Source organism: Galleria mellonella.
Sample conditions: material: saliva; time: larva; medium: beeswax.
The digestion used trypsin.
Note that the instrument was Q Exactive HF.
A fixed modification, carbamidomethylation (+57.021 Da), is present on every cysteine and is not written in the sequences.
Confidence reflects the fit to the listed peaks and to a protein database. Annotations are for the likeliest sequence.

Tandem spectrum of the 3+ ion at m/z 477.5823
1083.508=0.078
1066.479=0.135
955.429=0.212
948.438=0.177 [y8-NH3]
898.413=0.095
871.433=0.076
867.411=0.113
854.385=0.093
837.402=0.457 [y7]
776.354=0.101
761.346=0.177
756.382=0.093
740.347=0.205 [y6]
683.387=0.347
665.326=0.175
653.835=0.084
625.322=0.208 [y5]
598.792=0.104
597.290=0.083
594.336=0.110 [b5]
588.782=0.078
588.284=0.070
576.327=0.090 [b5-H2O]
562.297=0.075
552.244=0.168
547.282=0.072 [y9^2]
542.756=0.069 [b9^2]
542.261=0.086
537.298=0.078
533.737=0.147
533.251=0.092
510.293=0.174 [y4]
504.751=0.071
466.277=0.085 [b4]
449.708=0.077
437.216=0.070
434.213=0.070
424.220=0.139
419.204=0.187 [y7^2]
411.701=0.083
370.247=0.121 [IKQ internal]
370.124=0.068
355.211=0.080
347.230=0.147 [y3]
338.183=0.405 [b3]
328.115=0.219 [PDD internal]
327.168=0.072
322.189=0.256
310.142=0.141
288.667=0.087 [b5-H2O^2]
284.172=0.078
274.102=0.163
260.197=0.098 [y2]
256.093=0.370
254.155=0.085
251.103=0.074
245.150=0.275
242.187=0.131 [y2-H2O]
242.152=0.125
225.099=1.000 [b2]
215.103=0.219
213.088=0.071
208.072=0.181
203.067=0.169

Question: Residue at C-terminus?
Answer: It is lysine (K).

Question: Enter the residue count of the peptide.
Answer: Length: 12 residues.

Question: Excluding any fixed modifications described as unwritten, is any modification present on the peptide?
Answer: Nope.

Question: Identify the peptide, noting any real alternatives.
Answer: SHIKQPDDYSLK - 99%

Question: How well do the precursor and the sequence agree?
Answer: Expected m/z 477.5807; deviation +3.4 ppm.